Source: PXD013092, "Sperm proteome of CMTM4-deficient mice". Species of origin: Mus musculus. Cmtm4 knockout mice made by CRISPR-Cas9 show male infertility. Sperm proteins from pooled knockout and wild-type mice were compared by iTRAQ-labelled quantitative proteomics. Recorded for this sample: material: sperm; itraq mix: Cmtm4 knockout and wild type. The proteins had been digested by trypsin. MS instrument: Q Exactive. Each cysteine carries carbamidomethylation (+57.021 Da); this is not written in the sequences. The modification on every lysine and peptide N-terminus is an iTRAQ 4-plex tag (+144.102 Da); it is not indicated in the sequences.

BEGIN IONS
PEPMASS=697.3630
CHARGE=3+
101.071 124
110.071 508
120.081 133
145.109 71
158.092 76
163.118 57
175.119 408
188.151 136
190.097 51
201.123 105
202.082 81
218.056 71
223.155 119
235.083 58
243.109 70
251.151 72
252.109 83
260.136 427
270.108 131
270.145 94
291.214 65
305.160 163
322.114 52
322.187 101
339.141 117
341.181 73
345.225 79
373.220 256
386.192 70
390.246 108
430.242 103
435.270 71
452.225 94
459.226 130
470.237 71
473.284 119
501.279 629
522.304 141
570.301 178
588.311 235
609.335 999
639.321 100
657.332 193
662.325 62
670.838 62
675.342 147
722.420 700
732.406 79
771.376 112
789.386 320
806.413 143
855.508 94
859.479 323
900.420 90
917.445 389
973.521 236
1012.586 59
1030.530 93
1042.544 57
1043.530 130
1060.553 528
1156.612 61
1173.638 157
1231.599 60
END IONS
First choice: DLQSSNQLSNHISSLFR
Confidence: 99%
Modified residues: only the fixed ones | Formula: C86[13C]3H144N27[15N]O30 | Precursor error: -0.1 ppm | Matched intensity: 84% | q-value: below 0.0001 | Observed mass: 2089.067 Da | Order taken from the database: none
Assigned peaks:
- imm(Q), 101.071
- imm(H), 110.071
- imm(F), 120.081
- tag ion, 145.109
- y1-17, 158.092
- y1, 175.119
- int. LS, 201.123
- int. SN, 202.082
- int. HI-28, 223.155
- int. NQ, 243.109
- int. HI, 251.151
- int. NH, 252.109
- b1, 260.136
- y2-17, 305.160
- y2, 322.187
- int. SNH, 339.141
- a2, 345.225
- b2, 373.220
- y7(2+), 430.242
- y3, 435.270
- int. LSNH, 452.225
- a3, 473.284
- b3, 501.279
- y4, 522.304
- b4-18, 570.301
- b4, 588.311
- y5, 609.335
- b5-18, 657.332
- b5, 675.342
- y6, 722.420
- b6-18, 771.376
- b6, 789.386
- y7, 859.479
- b7-17, 900.420
- b7, 917.445
- y8, 973.521
- b8, 1030.530
- y9-18, 1042.544
- y9-17, 1043.530
- y9, 1060.553
- y10-17, 1156.612
- y10, 1173.638
- b10, 1231.599